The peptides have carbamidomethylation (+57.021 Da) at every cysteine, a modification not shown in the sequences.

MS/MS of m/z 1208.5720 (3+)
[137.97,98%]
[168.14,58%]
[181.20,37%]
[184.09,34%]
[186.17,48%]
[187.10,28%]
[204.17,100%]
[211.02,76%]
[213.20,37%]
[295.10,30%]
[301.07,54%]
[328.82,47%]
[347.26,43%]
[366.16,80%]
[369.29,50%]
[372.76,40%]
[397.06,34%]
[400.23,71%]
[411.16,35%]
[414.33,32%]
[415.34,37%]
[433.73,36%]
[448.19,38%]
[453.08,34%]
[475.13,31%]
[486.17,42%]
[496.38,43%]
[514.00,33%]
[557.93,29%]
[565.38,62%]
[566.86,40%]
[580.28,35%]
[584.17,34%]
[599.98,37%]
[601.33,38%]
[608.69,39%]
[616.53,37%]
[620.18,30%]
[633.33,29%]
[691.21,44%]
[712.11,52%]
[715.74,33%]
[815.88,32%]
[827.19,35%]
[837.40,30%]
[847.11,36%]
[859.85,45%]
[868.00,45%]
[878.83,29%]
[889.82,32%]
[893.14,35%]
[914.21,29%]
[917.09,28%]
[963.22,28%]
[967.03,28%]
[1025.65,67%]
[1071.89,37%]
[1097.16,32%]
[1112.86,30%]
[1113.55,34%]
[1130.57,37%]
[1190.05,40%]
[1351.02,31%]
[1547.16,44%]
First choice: RNENSEVDTSAGSGSAPSVLHQRNGQTEDVATGPR
Certainty: 0.90
Formula: C144H235N51O59; Intensity explained: 13%; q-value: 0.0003; Protein: Biorientation of chromosomes in cell division protein 1-like 1 (BOD1L1, Q8NFC6); Position in protein: 1476-1510; Protein's organism: Homo sapiens; Observed mass: 3622.694 Da
Peak identities: b3 = 400.23, b5^2 or y6^2 = 301.07, b10^2 = 566.86, b5 = 601.33, b7^2 = 415.34, y11 = 1130.57, b22^2 or y33-18^3 = 1112.86, b10-18^2 = 557.93

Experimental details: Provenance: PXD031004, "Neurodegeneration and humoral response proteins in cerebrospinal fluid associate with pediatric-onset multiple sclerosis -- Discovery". Origin (species): Homo sapiens. Conditions of this sample: material: cerebrospinal fluid; time: first demyelinating attack. Enzymatic digestion was performed using trypsin. What were the spectra measured on? Orbitrap Fusion. Fragment m/z values are accurate only to about 0.5.